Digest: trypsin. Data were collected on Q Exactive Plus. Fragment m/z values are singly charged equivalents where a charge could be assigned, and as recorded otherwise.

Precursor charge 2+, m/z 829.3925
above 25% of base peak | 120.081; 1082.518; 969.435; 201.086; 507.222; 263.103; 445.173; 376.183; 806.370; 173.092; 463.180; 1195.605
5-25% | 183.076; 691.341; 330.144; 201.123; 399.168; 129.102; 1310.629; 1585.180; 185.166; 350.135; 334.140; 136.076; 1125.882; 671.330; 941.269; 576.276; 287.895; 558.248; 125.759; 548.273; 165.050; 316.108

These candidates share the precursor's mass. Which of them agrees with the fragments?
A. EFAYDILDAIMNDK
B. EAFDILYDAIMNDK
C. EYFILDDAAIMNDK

EAFDILYDAIMNDK, option B.

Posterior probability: 99%
Peak annotations: 120.08: imm F, 129.10: y1-H2O+, 136.08: imm Y, 173.09: a2+, 183.08: b2-H2O+, 201.09: b2+, 263.10: FD internal, 330.14: b3-H2O+, 334.14: AFD internal, 350.14: YDA internal, 376.18: y3+, 445.17: b4-H2O+, 463.18: b4+, 507.22: y4+, 558.25: b5-H2O+, 671.33: b6-H2O+, 691.34: y6+, 806.37: y7+, 969.44: y8+, 1082.52: y9+, 1195.61: y10+, 1310.63: y11+